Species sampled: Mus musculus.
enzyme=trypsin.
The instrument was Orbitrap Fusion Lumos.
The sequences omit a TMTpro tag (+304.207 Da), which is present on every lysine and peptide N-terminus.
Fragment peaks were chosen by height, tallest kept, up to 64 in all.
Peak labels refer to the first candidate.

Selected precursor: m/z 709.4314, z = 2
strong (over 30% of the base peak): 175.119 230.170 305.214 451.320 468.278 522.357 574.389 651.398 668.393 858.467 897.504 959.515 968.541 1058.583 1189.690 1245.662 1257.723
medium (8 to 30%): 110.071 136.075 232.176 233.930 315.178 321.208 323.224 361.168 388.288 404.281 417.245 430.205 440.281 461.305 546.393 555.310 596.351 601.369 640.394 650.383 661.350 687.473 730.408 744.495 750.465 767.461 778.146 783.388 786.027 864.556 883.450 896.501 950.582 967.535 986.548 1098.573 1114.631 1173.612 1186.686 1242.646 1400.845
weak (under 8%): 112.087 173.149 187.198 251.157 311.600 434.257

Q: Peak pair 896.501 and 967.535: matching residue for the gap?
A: That is a gap of 71.034, so it matches alanine (A) (residue mass 71.037).

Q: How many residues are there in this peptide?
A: 7 amino acid residues.

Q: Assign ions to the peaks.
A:
y1	451.320
y2	522.357
y3	651.398
y4	750.465
y6	950.582
b1	468.278
b2	555.310
b3	668.393
b4	767.461
b5	896.501
b6	967.535
b3-H2O	650.383
a1	440.281
a3	640.394
Imm-Y	136.075
intact tag	305.214

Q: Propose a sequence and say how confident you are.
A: YSLVEAK
Assignment confidence: 0.99

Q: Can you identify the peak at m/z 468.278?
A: m/z 468.278 is labelled b1, which refers to the first residue (Y), charge 1+.

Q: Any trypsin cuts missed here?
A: None present.